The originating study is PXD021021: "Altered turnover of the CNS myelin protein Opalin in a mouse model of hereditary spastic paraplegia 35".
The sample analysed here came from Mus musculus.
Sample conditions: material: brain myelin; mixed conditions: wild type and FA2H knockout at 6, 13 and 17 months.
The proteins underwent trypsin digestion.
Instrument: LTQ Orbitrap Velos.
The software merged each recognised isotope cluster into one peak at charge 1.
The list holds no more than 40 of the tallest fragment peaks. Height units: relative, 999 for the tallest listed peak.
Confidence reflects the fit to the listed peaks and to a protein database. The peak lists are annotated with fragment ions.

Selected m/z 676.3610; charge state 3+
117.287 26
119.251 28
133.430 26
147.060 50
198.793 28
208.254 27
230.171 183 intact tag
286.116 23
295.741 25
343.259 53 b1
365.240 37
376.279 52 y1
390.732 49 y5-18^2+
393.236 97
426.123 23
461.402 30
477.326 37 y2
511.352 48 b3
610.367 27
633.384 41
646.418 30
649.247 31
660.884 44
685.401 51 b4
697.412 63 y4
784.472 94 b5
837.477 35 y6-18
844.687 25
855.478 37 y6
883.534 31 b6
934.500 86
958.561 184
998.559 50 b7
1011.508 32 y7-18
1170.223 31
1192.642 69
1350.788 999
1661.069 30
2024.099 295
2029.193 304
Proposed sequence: (tmt)-LPAC(pam)VVDC(pam)GTGYTK(tmt)
Chance of being right: 99%
Mods: a TMT 6/10/11-plex tag on the N-terminus, propionamide on C4, propionamide on C8 and a TMT 6/10/11-plex tag on K14
Elemental formula: C83[13C]8H149N19[15N]2O26S2
Explained intensity: 24%
Backbone bonds with an ion: 10 of 13
Protein: Actin-related protein 3 (Actr3, Q99JY9)
Protein's organism: Mus musculus
Order not shown by the fragments: P2-A3, G9-T10, G11-Y12